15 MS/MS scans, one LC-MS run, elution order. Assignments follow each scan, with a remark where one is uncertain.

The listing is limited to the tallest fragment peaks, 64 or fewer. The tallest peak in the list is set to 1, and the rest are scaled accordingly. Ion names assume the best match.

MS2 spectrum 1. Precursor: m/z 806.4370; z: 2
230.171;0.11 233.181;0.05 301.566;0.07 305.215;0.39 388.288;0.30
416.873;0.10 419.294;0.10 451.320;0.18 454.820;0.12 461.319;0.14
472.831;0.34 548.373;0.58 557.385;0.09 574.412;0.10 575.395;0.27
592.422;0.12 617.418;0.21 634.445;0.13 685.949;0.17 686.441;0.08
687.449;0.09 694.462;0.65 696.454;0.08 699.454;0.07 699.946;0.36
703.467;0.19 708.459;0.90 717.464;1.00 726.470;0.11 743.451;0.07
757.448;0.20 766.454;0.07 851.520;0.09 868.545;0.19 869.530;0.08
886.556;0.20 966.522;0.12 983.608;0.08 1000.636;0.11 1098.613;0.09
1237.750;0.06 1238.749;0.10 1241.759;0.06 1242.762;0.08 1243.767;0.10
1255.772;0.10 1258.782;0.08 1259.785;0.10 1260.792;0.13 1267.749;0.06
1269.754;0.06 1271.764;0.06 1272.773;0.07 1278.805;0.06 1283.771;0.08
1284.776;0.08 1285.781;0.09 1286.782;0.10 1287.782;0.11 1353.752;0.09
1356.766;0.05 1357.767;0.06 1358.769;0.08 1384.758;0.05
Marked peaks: whole tag = 305.215, y1 = 451.320, b1 = 461.319, y2 = 548.373, b2 = 617.418, b3-H3PO4 = 686.441, prec-H3PO4++ = 757.448, b5-H3PO4 = 966.522
Possible sequences: {"[TMTpro]-RRS[Phospho]LS[Phospho]PK[TMTpro]": 0.90}
Calculated monoisotopic mass: 1610.8556 Da; Bonds covered: 4 of 6; Measured neutral mass: 1610.859 Da

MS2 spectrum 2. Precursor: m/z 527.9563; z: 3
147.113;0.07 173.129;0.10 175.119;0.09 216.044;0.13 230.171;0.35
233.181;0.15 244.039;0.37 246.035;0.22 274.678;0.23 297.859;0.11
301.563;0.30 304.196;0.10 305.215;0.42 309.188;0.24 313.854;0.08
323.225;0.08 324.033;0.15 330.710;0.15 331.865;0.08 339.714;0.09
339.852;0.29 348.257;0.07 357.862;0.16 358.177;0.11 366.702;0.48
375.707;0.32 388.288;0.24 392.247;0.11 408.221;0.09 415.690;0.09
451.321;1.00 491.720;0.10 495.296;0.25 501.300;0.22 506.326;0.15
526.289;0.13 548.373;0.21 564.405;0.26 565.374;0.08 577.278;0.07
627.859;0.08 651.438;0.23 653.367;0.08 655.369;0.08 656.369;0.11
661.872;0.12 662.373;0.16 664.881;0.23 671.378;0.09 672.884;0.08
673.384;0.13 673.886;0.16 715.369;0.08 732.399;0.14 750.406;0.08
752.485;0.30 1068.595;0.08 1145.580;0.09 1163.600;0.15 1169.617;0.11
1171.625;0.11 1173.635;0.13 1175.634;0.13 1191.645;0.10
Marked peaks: b2++ = 274.678, whole tag = 305.215, b3-H3PO4++ = 309.188, b3++ = 358.177, b4-H3PO4++ = 366.702, b1 = 392.247, b4++ = 415.690, y1 = 451.321, prec-H3PO4+++ = 495.296, y2 = 564.405, y3 = 651.438, b4-H3PO4 = 732.399, y4 = 752.485
Possible sequences: {"[TMTpro]-SRS[Phospho]DTSLK[TMTpro]": 0.99}
Calculated monoisotopic mass: 1580.8420 Da; Bonds covered: 7 of 7; From protein: Fatty acid synthase (Fasn, P19096); Measured neutral mass: 1580.847 Da

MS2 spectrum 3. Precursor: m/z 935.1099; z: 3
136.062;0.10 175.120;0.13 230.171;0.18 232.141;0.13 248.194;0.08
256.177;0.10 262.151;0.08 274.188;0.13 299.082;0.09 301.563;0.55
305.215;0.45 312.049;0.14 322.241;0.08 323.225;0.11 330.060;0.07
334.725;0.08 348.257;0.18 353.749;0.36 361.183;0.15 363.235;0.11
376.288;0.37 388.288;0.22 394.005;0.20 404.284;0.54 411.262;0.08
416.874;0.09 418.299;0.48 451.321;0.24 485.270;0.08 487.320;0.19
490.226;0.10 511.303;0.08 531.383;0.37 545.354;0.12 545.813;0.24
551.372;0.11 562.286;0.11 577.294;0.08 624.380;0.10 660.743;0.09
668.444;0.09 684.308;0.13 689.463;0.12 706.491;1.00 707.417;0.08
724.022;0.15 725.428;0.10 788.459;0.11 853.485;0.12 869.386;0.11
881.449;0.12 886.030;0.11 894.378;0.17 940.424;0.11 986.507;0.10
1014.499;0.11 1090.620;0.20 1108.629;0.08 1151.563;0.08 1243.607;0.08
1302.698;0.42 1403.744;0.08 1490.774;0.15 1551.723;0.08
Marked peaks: whole tag = 305.215, y3++ = 353.749, a1 = 376.288, b1 = 404.284, y4++ = 411.262, y1 = 451.321, b2-CH4SO = 487.320, y6++ = 511.303, y7-H3PO4++ = 545.813, b3-CH4SO = 624.380, y3-NH3 = 689.463, y3 = 706.491, b4-CH4SO = 725.428, b5-CH4SO = 853.485, b6-CH4SO = 1014.499, y7-H3PO4 = 1090.620, b7-CH4SO = 1151.563, y9-H3PO4 = 1302.698, y10-H3PO4 = 1403.744, y11-H3PO4 = 1490.774, b11-CH4SO = 1551.723
Possible sequences: {"[+304.2071]-VM[+15.9949]HTQC[+58.0055]HSTPDS[+79.9663]AEDVRK[+304.2071]": 0.85}
From protein: Alpha-2-HS-glycoprotein (Ahsg, P29699); Measured neutral mass: 2802.308 Da

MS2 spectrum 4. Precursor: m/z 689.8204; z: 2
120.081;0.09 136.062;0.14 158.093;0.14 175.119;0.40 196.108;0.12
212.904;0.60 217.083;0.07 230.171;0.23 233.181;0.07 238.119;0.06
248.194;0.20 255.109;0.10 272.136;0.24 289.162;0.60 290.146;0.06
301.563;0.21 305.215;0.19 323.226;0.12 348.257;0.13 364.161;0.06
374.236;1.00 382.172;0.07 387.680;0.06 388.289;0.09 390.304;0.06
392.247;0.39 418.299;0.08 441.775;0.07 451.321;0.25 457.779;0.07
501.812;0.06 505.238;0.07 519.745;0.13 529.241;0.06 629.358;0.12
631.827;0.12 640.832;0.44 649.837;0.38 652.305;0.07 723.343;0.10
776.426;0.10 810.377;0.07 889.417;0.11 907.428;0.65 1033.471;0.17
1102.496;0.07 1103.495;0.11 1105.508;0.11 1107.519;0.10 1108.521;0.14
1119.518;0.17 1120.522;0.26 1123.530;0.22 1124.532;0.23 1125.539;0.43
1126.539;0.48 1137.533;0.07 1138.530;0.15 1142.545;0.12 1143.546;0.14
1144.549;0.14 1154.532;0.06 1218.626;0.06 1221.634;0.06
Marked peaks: immonium F = 120.081, y1-NH3 = 158.093, y1 = 175.119, y2-NH3 = 272.136, y2 = 289.162, whole tag = 305.215, y4 = 505.238, b4-H3PO4 = 629.358, prec-H3PO4++ = 640.832, y5 = 652.305, y6 = 723.343, b5-H3PO4 = 776.426, y7 = 810.377, y8-H2O = 889.417, y8 = 907.428
Possible sequences: {"[TMTpro]-S[Phospho]PSAFSENR": 0.98}
Calculated monoisotopic mass: 1377.6250 Da; Bonds covered: 7 of 8; From protein: Rab11 family-interacting protein 2 (Rab11fip2, G3XA57); Measured neutral mass: 1377.626 Da

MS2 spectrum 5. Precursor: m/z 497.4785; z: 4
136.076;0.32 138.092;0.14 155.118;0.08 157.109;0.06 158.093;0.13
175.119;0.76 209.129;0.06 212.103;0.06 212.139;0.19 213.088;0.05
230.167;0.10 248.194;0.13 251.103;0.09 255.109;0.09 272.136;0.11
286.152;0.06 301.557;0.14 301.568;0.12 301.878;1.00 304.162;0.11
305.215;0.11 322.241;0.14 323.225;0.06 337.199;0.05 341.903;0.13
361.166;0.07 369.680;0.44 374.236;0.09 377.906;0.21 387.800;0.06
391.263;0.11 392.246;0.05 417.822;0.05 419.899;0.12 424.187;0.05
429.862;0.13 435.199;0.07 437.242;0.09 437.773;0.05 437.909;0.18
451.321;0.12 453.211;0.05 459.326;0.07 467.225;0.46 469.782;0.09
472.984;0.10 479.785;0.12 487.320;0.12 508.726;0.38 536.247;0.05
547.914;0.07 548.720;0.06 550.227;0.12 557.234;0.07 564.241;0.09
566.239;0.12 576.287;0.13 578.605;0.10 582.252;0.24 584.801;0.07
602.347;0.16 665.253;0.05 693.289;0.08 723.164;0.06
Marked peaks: immonium Y = 136.076, y1-H2O = 157.109, y1-NH3 = 158.093, y1 = 175.119, DR internal = 272.136, y2-H2O = 286.152, y2 = 304.162, whole tag = 305.215, y5-NH3++ = 361.166, y5++ = 369.680, y9+++ = 429.862, RDY internal = 435.199, b5-H3PO4++ = 437.242, y3 = 467.225, prec-H3PO4++++ = 472.984, b2-H3PO4 = 487.320, y7++ = 508.726, DRDY internal = 550.227, y8-H2O++ = 557.234, y4-H2O = 564.241, y8++ = 566.239, b7-H3PO4++ = 576.287, y4 = 582.252, b3-H3PO4 = 602.347, y10-NH3++ = 693.289
Possible sequences: {"[TMTpro]-S[Phospho]IDRDYDRDYER": 0.99}
Calculated monoisotopic mass: 1985.8805 Da; Bonds covered: 8 of 11; From protein: Tight junction protein 2 (Tjp2, Q9Z0U1); Measured neutral mass: 1985.885 Da

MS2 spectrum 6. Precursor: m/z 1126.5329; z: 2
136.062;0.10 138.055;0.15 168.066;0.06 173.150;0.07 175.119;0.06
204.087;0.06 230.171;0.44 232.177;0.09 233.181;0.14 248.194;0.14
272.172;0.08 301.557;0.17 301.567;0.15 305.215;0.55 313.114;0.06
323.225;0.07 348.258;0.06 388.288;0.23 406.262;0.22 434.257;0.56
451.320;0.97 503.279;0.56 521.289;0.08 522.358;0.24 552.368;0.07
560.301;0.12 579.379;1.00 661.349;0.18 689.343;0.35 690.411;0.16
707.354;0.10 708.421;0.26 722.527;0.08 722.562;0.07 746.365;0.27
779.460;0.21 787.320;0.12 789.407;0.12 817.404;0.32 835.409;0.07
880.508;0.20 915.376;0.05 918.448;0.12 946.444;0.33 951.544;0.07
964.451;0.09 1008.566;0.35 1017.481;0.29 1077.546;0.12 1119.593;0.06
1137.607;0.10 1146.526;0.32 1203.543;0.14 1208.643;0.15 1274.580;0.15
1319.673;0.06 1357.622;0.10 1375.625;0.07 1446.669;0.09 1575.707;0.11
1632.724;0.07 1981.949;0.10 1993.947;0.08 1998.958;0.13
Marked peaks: whole tag = 305.215, a1 = 406.262, b1 = 434.257, y1 = 451.320, b2-H3PO4 = 503.279, y2 = 522.358, b3-H3PO4 = 560.301, y3 = 579.379, b4-H3PO4 = 689.343, y4-H2O = 690.411, y4 = 708.421, b5-H3PO4 = 746.365, y5 = 779.460, b4 = 787.320, b6-H3PO4 = 817.404, y6 = 880.508, b6 = 915.376, b7-H3PO4 = 946.444, y7 = 951.544, y8 = 1008.566, b8-H3PO4 = 1017.481, prec-H3PO4++ = 1077.546, y9-H2O = 1119.593, y9 = 1137.607, b9-H3PO4 = 1146.526, b10-H3PO4 = 1203.543, y10 = 1208.643, b11-H3PO4 = 1274.580, y11-H2O = 1319.673, b12-H3PO4 = 1375.625, b13-H3PO4 = 1446.669, b14-H3PO4 = 1575.707, b15-H3PO4 = 1632.724
Possible sequences: {"[TMTpro]-ES[Phospho]GEGAEAEGATAEGAK[TMTpro]": 0.99}
Calculated monoisotopic mass: 2251.0502 Da; Bonds covered: 13 of 16; From protein: Myristoylated alanine-rich C-kinase substrate (Marcks, P26645); Measured neutral mass: 2251.051 Da

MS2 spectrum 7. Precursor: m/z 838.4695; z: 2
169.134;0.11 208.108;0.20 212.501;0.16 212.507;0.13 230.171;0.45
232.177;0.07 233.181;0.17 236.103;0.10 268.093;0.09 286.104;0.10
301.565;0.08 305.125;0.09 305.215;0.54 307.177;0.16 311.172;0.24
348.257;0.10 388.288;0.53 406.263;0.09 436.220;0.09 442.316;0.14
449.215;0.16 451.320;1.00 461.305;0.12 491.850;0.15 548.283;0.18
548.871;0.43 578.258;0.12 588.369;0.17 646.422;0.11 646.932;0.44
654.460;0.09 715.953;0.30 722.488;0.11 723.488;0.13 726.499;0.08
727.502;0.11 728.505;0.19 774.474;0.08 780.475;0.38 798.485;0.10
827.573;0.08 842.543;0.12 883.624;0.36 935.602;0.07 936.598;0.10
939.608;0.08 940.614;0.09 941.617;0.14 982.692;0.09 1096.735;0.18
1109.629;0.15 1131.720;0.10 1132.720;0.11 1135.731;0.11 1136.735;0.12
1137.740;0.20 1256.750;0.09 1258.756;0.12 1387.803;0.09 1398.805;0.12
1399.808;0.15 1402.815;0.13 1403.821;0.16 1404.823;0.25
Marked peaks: b3-H3PO4 = 286.104, whole tag = 305.215, PVN internal = 311.172, y1 = 451.320, y4++ = 548.871, NVK[TMTpro] internal = 646.422, y6++ = 646.932, PVNVK[TMTpro] internal = 842.543, y2 = 883.624, y3 = 982.692, y4 = 1096.735
Possible sequences: {"[Acetyl]-SSS[Phospho]PVNVK[TMTpro]K[TMTpro]": 0.80, "[Acetyl]-SS[Phospho]SPVNVK[TMTpro]K[TMTpro]": 0.10, "[Acetyl]-S[Phospho]SSPVNVK[TMTpro]K[TMTpro]": 0.10}
From protein: Heterogeneous nuclear ribonucleoprotein U (Hnrnpu, Q8VEK3); Measured neutral mass: 1674.924 Da

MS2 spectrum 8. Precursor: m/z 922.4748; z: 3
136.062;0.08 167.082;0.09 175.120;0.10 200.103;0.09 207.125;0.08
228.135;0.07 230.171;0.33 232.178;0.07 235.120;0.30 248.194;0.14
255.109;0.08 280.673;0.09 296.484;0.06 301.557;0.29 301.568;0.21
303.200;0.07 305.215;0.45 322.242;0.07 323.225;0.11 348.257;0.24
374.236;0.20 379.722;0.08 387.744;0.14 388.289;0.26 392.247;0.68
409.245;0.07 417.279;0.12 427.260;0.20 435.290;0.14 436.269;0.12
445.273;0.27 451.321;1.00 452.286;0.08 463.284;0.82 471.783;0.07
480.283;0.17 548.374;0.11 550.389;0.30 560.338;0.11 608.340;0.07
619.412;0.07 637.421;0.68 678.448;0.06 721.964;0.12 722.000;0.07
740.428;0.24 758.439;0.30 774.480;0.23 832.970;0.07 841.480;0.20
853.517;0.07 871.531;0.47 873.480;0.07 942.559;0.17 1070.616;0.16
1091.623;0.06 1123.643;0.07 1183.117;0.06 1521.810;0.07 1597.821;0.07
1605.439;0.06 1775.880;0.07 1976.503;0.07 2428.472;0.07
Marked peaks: AQ internal = 200.103, PH-CO internal = 207.125, PH internal = 235.120, whole tag = 305.215, y4++ = 387.744, b1 = 392.247, PPTL internal = 409.245, a2 = 435.290, y5++ = 436.269, b2-H2O = 445.273, y1 = 451.321, b2 = 463.284, PPTLA internal = 480.283, y2 = 550.389, b3 = 560.338, PPTLAQ internal = 608.340, y3-H2O = 619.412, y3 = 637.421, b5-H2O = 740.428, b5 = 758.439, y4 = 774.480, b6-H2O = 853.517, b7 = 942.559, b8 = 1070.616, b9-H2O = 1123.643, y13-H3PO4 = 1597.821
Possible sequences: {"[TMTpro]-SAPPTLAQAQGSQGES[Phospho]PHSVK[TMTpro]": 0.80, "[TMTpro]-SAPPTLAQAQGS[Phospho]QGESPHSVK[TMTpro]": 0.15}
From protein: BTB/POZ domain-containing protein 8 (Btbd8, D3YUB6); Measured neutral mass: 2764.403 Da

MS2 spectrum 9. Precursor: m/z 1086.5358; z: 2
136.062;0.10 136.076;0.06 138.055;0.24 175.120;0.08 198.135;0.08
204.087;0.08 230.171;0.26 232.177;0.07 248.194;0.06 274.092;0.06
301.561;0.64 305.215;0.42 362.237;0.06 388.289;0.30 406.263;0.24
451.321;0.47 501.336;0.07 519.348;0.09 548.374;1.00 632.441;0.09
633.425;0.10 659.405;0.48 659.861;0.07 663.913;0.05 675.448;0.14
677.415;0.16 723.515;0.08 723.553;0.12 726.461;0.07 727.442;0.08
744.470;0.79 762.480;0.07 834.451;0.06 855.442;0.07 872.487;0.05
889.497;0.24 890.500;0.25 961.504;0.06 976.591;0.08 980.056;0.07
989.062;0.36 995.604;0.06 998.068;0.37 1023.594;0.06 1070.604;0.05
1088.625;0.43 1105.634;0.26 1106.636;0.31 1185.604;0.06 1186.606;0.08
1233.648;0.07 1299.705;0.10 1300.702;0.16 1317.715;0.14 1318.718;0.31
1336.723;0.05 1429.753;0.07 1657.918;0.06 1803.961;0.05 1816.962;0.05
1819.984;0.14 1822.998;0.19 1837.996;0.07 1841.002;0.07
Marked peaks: immonium Y = 136.076, whole tag = 305.215, b1 = 406.263, y1 = 451.321, b2-H2O = 501.336, b2 = 519.348, y2 = 548.374, y3-H2O = 659.405, b3 = 675.448, y3 = 677.415, b4-H2O = 744.470, b4 = 762.480, y5 = 889.497, y5 13C = 890.500, b7-H3PO4 = 1185.604, b7-H3PO4 13C = 1186.606
Possible sequences: {"[TMTpro]-TIRSPY[Phospho]T[Phospho]PDEPK[TMTpro]": 0.60, "[TMTpro]-TIRS[Phospho]PYT[Phospho]PDEPK[TMTpro]": 0.25, "[TMTpro]-TIRS[Phospho]PY[Phospho]TPDEPK[TMTpro]": 0.10}
From protein: Amyloid-beta A4 precursor protein-binding family A member 1 (Apba1, B2RUJ5); Measured neutral mass: 2171.057 Da

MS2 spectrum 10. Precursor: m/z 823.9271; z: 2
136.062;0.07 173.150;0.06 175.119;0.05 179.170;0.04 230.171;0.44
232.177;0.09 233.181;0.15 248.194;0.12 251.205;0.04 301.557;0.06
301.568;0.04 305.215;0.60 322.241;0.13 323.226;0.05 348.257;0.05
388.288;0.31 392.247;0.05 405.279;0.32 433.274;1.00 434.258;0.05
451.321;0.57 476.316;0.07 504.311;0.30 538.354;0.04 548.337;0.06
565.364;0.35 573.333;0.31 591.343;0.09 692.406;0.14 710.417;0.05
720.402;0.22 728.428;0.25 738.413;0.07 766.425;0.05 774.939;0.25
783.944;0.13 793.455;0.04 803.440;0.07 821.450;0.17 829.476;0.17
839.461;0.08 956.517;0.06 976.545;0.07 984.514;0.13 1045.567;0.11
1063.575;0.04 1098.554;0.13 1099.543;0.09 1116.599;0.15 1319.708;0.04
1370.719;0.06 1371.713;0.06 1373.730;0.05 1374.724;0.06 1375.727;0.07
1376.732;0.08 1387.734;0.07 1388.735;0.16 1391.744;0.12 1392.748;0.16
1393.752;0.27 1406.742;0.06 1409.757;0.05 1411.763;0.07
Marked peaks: whole tag = 305.215, a1 = 405.279, b1 = 433.274, y1 = 451.321, a2 = 476.316, b2 = 504.311, y2-NH3 = 548.337, y2 = 565.364, b3-H3PO4 = 573.333, y3-H2O = 710.417, b4-H3PO4 = 720.402, y3 = 728.428, prec-H3PO4++ = 774.939, b5-H3PO4 = 821.450, y4 = 829.476, y5 = 976.545, b6-H3PO4 = 984.514, y6-H3PO4 = 1045.567, b7-H3PO4 = 1098.554, y7-H3PO4 = 1116.599
Possible sequences: {"[TMTpro]-QAS[Phospho]FTYNK[TMTpro]": 0.80, "[TMTpro]-QASFT[Phospho]YNK[TMTpro]": 0.20}
From protein: Sodium channel protein type 1 subunit alpha (Scn1a, A2APX8); Measured neutral mass: 1645.840 Da

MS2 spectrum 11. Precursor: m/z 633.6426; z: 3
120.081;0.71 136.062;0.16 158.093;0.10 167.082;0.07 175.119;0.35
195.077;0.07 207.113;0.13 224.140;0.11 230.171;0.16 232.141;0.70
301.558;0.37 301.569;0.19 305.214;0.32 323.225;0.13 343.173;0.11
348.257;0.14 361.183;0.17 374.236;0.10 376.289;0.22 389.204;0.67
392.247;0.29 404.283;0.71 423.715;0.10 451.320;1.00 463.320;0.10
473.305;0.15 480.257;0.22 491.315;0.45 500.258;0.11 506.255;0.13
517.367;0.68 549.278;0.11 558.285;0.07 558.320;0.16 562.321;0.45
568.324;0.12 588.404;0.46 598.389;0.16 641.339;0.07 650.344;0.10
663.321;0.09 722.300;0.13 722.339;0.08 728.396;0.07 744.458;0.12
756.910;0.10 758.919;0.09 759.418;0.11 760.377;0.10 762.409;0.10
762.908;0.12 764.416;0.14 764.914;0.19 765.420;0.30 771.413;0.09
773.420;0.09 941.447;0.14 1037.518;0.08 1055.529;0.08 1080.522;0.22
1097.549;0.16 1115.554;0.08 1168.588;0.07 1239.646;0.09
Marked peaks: y1-NH3 = 158.093, y1 = 175.119, y2 = 232.141, whole tag = 305.214, y3-H2O = 343.173, y3 = 361.183, a1 = 376.289, y6++ = 389.204, b1 = 404.283, y7-H3PO4++ = 423.715, y8-H3PO4++ = 480.257, y4-NH3 = 500.258, b2 = 517.367, b3 = 588.404, y5-NH3 = 663.321, b5-H3PO4 = 744.458, y6-NH3 = 760.377
Possible sequences: {"[TMTpro]-VLASS[Phospho]LS[Phospho]PYREGR": 0.65, "[TMTpro]-VLAS[Phospho]SLS[Phospho]PYREGR": 0.30}
From protein: Serine-rich coiled-coil domain-containing protein 1 (Ccser1, Q8C0C4); Measured neutral mass: 1897.906 Da

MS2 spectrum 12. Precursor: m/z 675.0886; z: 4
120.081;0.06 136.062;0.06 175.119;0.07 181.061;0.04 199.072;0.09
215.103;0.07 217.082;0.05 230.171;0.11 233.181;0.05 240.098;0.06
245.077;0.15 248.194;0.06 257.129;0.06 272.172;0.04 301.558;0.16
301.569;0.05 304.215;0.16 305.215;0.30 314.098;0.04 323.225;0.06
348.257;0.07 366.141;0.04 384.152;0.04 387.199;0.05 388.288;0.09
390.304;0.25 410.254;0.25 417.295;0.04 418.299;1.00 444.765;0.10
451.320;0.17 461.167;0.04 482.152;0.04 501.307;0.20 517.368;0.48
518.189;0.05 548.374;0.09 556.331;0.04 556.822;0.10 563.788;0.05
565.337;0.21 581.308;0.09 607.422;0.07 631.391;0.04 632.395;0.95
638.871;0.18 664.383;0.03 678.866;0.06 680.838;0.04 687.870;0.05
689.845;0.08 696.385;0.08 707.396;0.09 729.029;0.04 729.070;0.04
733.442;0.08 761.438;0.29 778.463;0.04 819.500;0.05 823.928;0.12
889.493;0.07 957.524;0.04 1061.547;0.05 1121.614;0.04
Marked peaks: immonium F = 120.081, VD internal = 215.103, DE-CO internal = 217.082, DE internal = 245.077, y2++ = 304.215, whole tag = 305.215, a1 = 390.304, y4++ = 410.254, b1 = 418.299, y5-H3PO4++ = 444.765, y1 = 451.320, y6-H3PO4++ = 501.307, b2 = 517.368, y7-H3PO4++ = 565.337, y2 = 607.422, b3 = 632.395, y8-H3PO4++ = 638.871, y9-H3PO4++ = 696.385, a4 = 733.442, b4 = 761.438, y4 = 819.500, b5 = 889.493, b7 = 1061.547
Possible sequences: {"[TMTpro]-IVDEQGDM[Oxidation]DFQIS[Phospho]PDRK[TMTpro]": 0.90}
Calculated monoisotopic mass: 2696.3014 Da; Bonds covered: 9 of 16; From protein: Ankyrin-2 (Ank2, Q8C8R3); Measured neutral mass: 2696.325 Da

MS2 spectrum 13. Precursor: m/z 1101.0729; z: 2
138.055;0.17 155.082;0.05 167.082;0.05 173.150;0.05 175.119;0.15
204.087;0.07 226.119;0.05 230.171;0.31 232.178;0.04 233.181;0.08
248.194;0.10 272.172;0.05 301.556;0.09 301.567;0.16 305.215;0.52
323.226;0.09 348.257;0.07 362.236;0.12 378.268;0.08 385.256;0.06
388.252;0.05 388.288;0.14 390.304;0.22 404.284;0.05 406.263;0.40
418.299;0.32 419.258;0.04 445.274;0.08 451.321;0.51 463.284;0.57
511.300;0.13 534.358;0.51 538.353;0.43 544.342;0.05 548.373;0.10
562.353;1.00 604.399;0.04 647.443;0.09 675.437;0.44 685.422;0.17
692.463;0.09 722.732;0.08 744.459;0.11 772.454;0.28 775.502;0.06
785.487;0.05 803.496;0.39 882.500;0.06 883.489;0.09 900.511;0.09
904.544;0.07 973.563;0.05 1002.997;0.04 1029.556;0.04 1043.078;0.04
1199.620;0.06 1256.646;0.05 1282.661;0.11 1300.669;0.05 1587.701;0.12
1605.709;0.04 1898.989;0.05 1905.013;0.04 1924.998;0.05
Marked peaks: whole tag = 305.215, a1 = 378.268, b1 = 406.263, b2-H2O = 445.274, y1 = 451.321, b2 = 463.284, a3 = 534.358, y2 = 538.353, b3-H2O = 544.342, b3 = 562.353, a4 = 647.443, b4 = 675.437, y3 = 685.422, y4 = 772.454, a5 = 775.502, b5-H2O = 785.487, b5 = 803.496, y5-H2O = 882.500, y5-NH3 = 883.489, y5 = 900.511, b6 = 904.544, b7-H3PO4 = 973.563, y6 = 1029.556, y8-H3PO4 = 1199.620, y9-H3PO4 = 1300.669
Possible sequences: {"[TMTpro]-TGVIQTS[Phospho]TEQSFSK[TMTpro]": 0.90, "[TMTpro]-TGVIQTST[Phospho]EQSFSK[TMTpro]": 0.10}
Calculated monoisotopic mass: 2200.1274 Da; Bonds covered: 12 of 13; From protein: Microtubule-associated protein 2 (Map2, P20357); Measured neutral mass: 2200.131 Da

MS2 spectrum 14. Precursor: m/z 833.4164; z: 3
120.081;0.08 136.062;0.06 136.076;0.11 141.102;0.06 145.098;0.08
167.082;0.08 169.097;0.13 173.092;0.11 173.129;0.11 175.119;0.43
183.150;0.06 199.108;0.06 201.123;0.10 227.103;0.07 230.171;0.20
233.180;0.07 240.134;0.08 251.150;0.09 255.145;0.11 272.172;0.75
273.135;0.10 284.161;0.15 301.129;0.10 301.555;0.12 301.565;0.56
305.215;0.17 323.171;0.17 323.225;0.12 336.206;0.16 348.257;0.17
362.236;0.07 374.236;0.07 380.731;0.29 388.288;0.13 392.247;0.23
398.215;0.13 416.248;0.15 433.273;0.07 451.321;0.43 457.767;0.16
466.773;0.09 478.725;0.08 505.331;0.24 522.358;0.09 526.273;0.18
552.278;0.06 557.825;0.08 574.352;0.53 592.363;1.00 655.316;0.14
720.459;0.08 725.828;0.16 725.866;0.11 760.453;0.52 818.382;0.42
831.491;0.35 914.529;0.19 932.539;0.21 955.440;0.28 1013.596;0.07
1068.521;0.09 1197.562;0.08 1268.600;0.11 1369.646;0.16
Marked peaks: immonium Y = 136.076, PA-CO internal = 141.102, AT-CO internal = 145.098, PA internal = 169.097, AT internal = 173.092, LS-CO internal = 173.129, y1 = 175.119, LS internal = 201.123, PAA internal = 240.134, LH internal = 251.150, y2-NH3 = 255.145, y2 = 272.172, HY-CO internal = 273.135, HY internal = 301.129, whole tag = 305.215, b1 = 392.247, y4-H3PO4 = 398.215, b2 = 505.331, y5-H3PO4 = 526.273, b3-H2O = 574.352, b3 = 592.363, y6-H3PO4 = 655.316, b5 = 760.453, y7-H3PO4 = 818.382, b6 = 831.491, b7-H2O = 914.529, b7 = 932.539, y8-H3PO4 = 955.440, b8-H2O = 1013.596, y9-H3PO4 = 1068.521, y10-H3PO4 = 1197.562, y11-H3PO4 = 1268.600, y12-H3PO4 = 1369.646
Possible sequences: {"[TMTpro]-SLSPAATVTAELHYEQGS[Phospho]PR": 0.99}
Calculated monoisotopic mass: 2497.2175 Da; Bonds covered: 8 of 19; From protein: Phospholipid transfer protein C2CD2L (C2cd2l, Q80X80); Measured neutral mass: 2497.227 Da

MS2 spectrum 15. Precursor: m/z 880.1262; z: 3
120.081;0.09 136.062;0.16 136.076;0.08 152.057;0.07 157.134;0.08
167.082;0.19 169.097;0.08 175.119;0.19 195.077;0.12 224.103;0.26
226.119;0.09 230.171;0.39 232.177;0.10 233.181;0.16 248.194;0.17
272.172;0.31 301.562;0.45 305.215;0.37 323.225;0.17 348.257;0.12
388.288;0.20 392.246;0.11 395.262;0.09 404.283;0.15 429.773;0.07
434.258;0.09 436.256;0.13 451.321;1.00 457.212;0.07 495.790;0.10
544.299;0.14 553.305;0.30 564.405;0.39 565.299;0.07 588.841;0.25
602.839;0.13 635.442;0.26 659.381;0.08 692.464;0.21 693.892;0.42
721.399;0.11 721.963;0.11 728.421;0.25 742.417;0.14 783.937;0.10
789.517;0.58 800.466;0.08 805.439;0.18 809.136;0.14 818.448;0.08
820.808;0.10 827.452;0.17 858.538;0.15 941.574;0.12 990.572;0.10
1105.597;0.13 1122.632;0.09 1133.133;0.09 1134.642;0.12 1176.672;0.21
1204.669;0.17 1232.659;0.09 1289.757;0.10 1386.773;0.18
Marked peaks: PGA internal = 226.119, whole tag = 305.215, y5++ = 395.262, y6-H3PO4++ = 429.773, b1 = 436.256, y1 = 451.321, b7-H2O++ = 544.299, b7++ = 553.305, y2 = 564.405, b2 = 565.299, b8++ = 602.839, y3 = 635.442, b9++ = 659.381, y4 = 692.464, b10-H3PO4++ = 693.892, b3 = 721.399, b11-H3PO4++ = 742.417, y5 = 789.517, b4 = 818.448, y6-H3PO4 = 858.538, b7 = 1105.597, a8 = 1176.672, b8 = 1204.669, b10-H3PO4 = 1386.773
Possible sequences: {"[TMTpro]-MERPSISVIS[Phospho]PTS[Phospho]PGALK[TMTpro]": 0.99}
Calculated monoisotopic mass: 2637.3499 Da; Bonds covered: 12 of 17; From protein: Regulating synaptic membrane exocytosis protein 1 (Rims1, Q99NE5); Measured neutral mass: 2637.357 Da

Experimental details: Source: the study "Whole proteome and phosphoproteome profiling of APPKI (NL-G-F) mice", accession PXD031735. This one is from Mus musculus. Brain proteome and phosphoproteome of APP knock-in (NL-G-F) mice were profiled with TMT labelling and compared with wild type controls to understand molecular changes in amyloid pathology. Experimental condition: material: brain. Proteolysis: trypsin. MS2 spectra: HCD, acquired on Q Exactive HF.